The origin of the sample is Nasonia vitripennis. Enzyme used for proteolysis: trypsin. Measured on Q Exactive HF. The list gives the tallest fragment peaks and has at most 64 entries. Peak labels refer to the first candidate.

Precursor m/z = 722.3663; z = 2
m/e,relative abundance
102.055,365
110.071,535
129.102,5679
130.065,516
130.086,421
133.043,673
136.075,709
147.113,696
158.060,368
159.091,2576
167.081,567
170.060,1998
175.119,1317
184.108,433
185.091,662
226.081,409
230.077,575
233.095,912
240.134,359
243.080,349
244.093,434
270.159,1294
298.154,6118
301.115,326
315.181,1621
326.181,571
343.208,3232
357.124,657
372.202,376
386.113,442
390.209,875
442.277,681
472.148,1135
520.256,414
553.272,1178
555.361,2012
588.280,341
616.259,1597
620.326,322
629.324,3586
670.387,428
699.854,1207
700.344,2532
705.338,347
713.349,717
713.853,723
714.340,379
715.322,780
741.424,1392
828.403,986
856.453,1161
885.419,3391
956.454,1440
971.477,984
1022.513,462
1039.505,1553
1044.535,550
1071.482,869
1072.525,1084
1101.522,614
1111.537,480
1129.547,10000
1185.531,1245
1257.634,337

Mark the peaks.
1129.547 y11, 298.154 b2-NH3, 629.324 y12^2, 343.208 y3, 159.091 imm(W), 555.361 y5, 315.181 b2, 741.424 y7, 175.119 y1, 856.453 y8, 1072.525 y10, 971.477 y9, 713.853 p-NH3^2, 442.277 y4, 1101.522 b10, 326.181 y3-NH3, 1111.537 y11-H2O, 670.387 y6, 372.202 b3, 588.280 b5, 1257.634 y12

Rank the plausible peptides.
#1 WKGTDDADLVPAR: 99%
Probable co-eluting peptide: EMNDAGQFYTNR/2 at m/z 723.31, with 390.209 y3, 553.272 y4, 700.344 y5, 828.403 y6, 885.419 y7, 956.454 y8, 1071.482 y9, 1185.531 y10